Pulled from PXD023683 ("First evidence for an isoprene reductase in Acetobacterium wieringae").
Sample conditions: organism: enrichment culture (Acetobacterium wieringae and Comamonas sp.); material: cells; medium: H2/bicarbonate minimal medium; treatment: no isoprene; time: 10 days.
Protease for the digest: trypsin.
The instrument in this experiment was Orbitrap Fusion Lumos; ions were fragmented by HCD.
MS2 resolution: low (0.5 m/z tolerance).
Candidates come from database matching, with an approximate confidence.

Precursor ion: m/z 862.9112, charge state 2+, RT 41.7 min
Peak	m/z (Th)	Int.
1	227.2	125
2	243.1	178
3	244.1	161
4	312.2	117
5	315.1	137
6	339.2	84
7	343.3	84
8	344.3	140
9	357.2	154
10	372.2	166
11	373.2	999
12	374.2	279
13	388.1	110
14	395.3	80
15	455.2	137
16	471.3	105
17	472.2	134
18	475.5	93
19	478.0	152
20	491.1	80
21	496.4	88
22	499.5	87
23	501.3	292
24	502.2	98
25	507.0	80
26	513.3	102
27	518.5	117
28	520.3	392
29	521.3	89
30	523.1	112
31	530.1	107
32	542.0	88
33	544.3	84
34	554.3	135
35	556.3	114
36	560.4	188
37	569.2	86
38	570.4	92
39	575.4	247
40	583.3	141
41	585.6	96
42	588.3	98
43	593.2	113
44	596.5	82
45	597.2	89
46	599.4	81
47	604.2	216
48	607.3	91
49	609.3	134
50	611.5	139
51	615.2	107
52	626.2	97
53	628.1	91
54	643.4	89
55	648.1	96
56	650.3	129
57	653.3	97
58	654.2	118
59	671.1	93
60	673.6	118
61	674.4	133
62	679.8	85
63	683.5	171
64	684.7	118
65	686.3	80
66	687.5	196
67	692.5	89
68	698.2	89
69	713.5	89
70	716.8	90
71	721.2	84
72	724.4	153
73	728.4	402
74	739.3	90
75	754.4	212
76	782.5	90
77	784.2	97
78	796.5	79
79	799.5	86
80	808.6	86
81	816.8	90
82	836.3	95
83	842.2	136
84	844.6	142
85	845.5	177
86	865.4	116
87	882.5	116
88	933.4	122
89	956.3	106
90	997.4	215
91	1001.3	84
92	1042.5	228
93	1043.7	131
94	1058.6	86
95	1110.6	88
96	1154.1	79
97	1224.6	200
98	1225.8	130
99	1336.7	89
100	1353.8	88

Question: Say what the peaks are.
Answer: {"373.2": "y3", "728.4": "b6", "520.3": "y4", "501.3": "b4", "374.2": "y3 13C", "1042.5": "b9", "997.4": "y8", "754.4": "y6", "1224.6": "y10", "683.5": "y5", "372.2": "b3", "344.3": "a3", "1043.7": "b9 13C", "1225.8": "y10 13C", "865.4": "y7-NH3", "882.5": "y7", "615.2": "b5", "502.2": "b4 13C", "597.2": "b5-H2O", "521.3": "y4 13C", "1336.7": "y11-NH3", "1353.8": "y11", "1110.6": "y9"}

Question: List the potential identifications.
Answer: (pyro)-QFIENLDQAYFPEK
Estimated confidence: 99%